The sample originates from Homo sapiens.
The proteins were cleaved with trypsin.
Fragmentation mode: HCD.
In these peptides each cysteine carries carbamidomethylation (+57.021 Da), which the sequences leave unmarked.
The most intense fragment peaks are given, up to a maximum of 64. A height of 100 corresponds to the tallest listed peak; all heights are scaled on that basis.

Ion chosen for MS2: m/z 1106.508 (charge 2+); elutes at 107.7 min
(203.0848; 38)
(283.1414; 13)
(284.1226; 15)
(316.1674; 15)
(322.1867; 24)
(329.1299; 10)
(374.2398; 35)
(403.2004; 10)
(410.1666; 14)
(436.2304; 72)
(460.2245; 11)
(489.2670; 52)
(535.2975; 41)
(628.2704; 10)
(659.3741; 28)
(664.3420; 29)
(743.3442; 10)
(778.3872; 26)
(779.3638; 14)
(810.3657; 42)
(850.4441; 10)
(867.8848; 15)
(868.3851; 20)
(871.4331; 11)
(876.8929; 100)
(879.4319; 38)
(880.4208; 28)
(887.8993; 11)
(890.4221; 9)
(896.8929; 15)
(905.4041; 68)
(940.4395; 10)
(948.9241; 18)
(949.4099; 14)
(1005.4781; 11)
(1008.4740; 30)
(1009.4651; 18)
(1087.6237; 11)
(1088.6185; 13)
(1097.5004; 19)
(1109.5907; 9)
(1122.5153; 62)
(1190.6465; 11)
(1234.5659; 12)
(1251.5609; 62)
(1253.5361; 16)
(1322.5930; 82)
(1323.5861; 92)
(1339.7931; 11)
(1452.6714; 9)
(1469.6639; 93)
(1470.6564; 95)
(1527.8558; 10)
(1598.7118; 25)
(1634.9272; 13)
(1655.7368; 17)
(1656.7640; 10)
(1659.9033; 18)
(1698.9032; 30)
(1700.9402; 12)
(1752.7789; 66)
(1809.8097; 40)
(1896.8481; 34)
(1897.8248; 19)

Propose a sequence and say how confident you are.
AMLSGPGQ[Deamidated]FAENETNEVNFR - 99%

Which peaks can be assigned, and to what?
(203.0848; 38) [b2]
(283.1414; 13) [none]
(284.1226; 15) [int PGQ[Deamidated]]
(316.1674; 15) [b3]
(322.1867; 24) [y2]
(329.1299; 10) [none]
(374.2398; 35) [none]
(403.2004; 10) [b4]
(410.1666; 14) [none]
(436.2304; 72) [y3]
(460.2245; 11) [b5]
(489.2670; 52) [none]
(535.2975; 41) [y4]
(628.2704; 10) [none]
(659.3741; 28) [none]
(664.3420; 29) [y5]
(743.3442; 10) [b8]
(778.3872; 26) [y6]
(779.3638; 14) [none]
(810.3657; 42) [none]
(850.4441; 10) [none]
(867.8848; 15) [y15-H2O++]
(868.3851; 20) [y15-NH3++]
(871.4331; 11) [none]
(876.8929; 100) [y15++]
(879.4319; 38) [y7]
(880.4208; 28) [none]
(887.8993; 11) [none]
(890.4221; 9) [none]
(896.8929; 15) [y16-NH3++]
(905.4041; 68) [y16++]
(940.4395; 10) [none]
(948.9241; 18) [y17++]
(949.4099; 14) [none]
(1005.4781; 11) [y18++]
(1008.4740; 30) [y8]
(1009.4651; 18) [none]
(1087.6237; 11) [none]
(1088.6185; 13) [none]
(1097.5004; 19) [precursor-H2O++]
(1109.5907; 9) [none]
(1122.5153; 62) [y9]
(1190.6465; 11) [none]
(1234.5659; 12) [none]
(1251.5609; 62) [y10]
(1253.5361; 16) [none]
(1322.5930; 82) [y11]
(1323.5861; 92) [y11 13C]
(1339.7931; 11) [none]
(1452.6714; 9) [none]
(1469.6639; 93) [y12]
(1470.6564; 95) [y12 13C]
(1527.8558; 10) [none]
(1598.7118; 25) [y13]
(1634.9272; 13) [none]
(1655.7368; 17) [y14]
(1656.7640; 10) [none]
(1659.9033; 18) [none]
(1698.9032; 30) [none]
(1700.9402; 12) [none]
(1752.7789; 66) [y15]
(1809.8097; 40) [y16]
(1896.8481; 34) [y17]
(1897.8248; 19) [none]

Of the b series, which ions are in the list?
b2, b3, b4, b5 and b8.